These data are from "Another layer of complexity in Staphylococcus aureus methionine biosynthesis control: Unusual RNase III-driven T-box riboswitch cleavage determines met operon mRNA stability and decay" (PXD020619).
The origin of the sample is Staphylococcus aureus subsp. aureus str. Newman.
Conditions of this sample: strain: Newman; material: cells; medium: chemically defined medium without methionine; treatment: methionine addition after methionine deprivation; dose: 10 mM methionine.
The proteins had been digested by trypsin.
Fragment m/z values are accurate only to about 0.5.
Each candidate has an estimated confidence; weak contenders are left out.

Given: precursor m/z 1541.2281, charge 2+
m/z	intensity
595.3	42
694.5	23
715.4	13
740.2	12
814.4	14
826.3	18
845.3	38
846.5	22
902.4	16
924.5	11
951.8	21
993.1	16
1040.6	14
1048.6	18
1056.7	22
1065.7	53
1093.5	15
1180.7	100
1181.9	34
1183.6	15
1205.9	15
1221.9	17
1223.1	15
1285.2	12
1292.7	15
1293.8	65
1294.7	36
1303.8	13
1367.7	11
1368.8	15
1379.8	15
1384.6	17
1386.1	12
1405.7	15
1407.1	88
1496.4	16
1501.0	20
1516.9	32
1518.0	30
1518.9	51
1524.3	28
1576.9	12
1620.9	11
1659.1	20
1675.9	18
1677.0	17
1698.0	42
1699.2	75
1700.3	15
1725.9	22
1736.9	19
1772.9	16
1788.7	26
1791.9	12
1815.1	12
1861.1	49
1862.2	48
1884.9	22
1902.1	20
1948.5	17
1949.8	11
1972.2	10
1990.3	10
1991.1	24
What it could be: {"QYDVINETEEYYQIIDNSGLVGGYYK(+8.01)": "90%"}
Modified residues: a heavy SILAC label on K26
Molecular formula: C133[13C]6H201N29[15N]2O48
Precursor error: +1.1 ppm
Explained intensity: 43%
Bond coverage: 8 of 25
Source protein: Uncharacterized protein (NWMN_1323, A0A0H3K8I5)
Residues whose order the peaks leave open: Q1-E10, Y12-Q13, N17-L20, G22-K26
Ion assignments: 1180.7 (y11), 1407.1 (y13), 1293.8 (y12), 1065.7 (y10), 1861.1 (y16), 1862.2 (y16+i), 1698.0 (y15), 595.3 (y5), 1294.7 (y12+i), 694.5 (y6), 1884.9 (b15-NH3), 1902.1 (b15), 1048.6 (y10-NH3), 1675.9 (b13), 1677.0 (b13+i), 1384.6 (b11), 715.4 (b6-H2O), 1367.7 (b11-NH3)